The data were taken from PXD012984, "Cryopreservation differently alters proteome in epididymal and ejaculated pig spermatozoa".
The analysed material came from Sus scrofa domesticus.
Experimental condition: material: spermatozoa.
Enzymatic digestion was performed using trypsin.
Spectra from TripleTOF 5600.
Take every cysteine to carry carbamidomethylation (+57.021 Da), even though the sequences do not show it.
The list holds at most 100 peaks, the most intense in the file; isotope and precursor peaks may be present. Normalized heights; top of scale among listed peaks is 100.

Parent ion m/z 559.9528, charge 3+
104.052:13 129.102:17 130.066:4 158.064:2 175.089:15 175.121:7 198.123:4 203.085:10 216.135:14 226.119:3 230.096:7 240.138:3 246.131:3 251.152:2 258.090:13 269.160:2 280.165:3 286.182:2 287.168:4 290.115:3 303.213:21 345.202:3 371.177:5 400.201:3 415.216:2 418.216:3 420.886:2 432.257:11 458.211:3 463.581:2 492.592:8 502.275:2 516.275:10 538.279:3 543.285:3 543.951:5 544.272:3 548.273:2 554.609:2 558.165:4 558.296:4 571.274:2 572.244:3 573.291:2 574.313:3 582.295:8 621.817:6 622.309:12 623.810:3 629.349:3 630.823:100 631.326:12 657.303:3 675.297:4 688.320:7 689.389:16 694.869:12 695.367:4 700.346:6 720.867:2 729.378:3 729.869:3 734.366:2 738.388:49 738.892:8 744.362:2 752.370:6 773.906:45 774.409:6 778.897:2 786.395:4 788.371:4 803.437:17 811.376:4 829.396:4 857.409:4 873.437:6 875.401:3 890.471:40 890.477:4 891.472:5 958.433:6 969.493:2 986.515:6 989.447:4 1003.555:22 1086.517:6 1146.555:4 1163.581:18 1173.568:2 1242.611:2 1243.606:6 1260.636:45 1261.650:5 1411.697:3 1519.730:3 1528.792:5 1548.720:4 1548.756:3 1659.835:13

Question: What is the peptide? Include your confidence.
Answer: MASKPCISNKEEKR
Estimated probability: 99%

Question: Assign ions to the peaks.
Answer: {"630.823": "y10++", "738.388": "y12++", "1260.636": "y10", "773.906": "y13++", "890.471": "y7", "1003.555": "y8", "303.213": "y2", "1163.581": "y9", "803.437": "y6", "689.389": "y5", "175.089": "a2", "216.135": "int. SK", "258.090": "int. PC", "104.052": "imm(M)", "694.869": "y11++", "622.309": "y10-NH3++", "631.326": "y10++ isotope", "432.257": "y3", "203.085": "b2", "516.275": "y13+++", "738.892": "y12++ isotope", "582.295": "y9++", "492.592": "y12+++", "688.320": "b12++", "230.096": "int. PC-CO", "175.121": "y1", "752.370": "b13++", "1243.606": "y10-NH3", "774.409": "y13++ isotope", "700.346": "int. PCISNK", "986.515": "y8-NH3", "873.437": "y7-NH3", "621.817": "y10-H2O++", "891.472": "y7 isotope", "371.177": "int. PCI", "1528.792": "y13-H2O", "1261.650": "y10 isotope", "788.371": "b7", "675.297": "b6", "198.123": "int. SK-H2O", "989.447": "b9", "1146.555": "y9-NH3", "695.367": "y11++ isotope", "857.409": "b8-H2O", "623.810": "b11++", "290.115": "b3", "345.202": "y5++", "544.272": "y4-NH3", "729.378": "y12-H2O++", "400.201": "b4-H2O", "729.869": "y12-NH3++", "875.401": "b8", "418.216": "b4", "543.285": "y4-H2O", "463.581": "y11+++", "502.275": "y8++", "573.291": "y9-H2O++", "1242.611": "y10-H2O", "286.182": "y2-NH3"}